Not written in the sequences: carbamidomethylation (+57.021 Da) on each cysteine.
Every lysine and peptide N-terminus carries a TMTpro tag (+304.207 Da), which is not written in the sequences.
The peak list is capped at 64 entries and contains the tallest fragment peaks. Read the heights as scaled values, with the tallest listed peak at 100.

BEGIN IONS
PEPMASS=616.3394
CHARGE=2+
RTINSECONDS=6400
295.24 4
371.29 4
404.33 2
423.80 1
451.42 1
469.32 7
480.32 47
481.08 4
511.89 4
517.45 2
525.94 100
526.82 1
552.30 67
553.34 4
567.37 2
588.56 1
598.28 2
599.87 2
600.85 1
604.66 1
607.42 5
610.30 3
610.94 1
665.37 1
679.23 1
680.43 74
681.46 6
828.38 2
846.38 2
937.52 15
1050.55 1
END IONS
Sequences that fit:
* VYIPCIY: 0.50
* VYLPCIY: 0.50
The I/L forms fit the peaks equally well.
Observed mass: 1230.664 Da
Peak labels (first sequence): 295.24: y_2, 404.33: b_1, 552.30: y_4, 553.34: y_4+i, 567.37: b_2, 607.42: prec-H2O²⁺, 680.43: b_3, 681.46: b_3+i, 828.38: y_6, 937.52: b_5

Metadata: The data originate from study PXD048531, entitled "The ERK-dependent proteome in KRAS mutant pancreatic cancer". Derived from Homo sapiens. Conditions of this sample: material: cultured cells; health: pancreatic ductal adenocarcinoma (KRAS mutant); extract: total peptides (global proteome); multiplexed conditions: SCH772984 1 uM vs vehicle (DMSO), 1 h and 24 h; fraction: 15. The enzyme used for digestion was trypsin. The measurements used Orbitrap Fusion Lumos as the mass spectrometer and CID for fragmentation. Low-resolution MS/MS; allow 0.5 m/z on fragment masses.